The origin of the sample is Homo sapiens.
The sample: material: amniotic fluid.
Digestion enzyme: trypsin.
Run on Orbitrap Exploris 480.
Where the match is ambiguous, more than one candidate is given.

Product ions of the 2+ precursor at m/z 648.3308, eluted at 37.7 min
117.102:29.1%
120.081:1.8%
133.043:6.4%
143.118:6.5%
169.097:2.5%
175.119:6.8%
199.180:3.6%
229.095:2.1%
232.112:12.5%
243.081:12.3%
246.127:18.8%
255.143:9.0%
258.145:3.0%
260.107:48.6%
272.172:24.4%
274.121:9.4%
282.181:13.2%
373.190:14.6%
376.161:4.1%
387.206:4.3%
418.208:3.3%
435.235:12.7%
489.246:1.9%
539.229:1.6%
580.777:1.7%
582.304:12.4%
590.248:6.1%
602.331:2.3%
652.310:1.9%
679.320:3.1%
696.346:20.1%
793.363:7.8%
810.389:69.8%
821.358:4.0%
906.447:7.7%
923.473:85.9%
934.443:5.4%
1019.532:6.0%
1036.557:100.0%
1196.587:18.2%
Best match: VC[Carbamidomethyl]LLNNFYPR (0.99)
Elemental formula: C59H90N16O15S
Calculated mass: 1294.6492 Da
Error: -1.7 ppm
Matched intensity: 85%
Backbone bonds with an ion: 9 of 9
Precursor neutral mass: 1294.647 Da
Peptide ends: one end was not made by the enzyme
Order not fixed by the main ion series: none
Fragment ions:
120.08: immonium F
133.04: immonium C(cam)
175.12: y1
229.10: int(NN)
232.11: a2
246.13: int(C[Carbamidomethyl]L-CO)
255.14: y2-NH3
260.11: b2
272.17: y2
274.12: int(C[Carbamidomethyl]L)
373.19: b3
376.16: int(NNF)
387.21: int(C[Carbamidomethyl]LL)
418.21: y3-NH3
435.24: y3
489.25: int(LNNF)
539.23: int(NNFY)
582.30: y4
679.32: y5-NH3
696.35: y5
793.36: y6-NH3
810.39: y6
906.45: y7-NH3
923.47: y7
1019.53: y8-NH3
1036.56: y8
1196.59: y9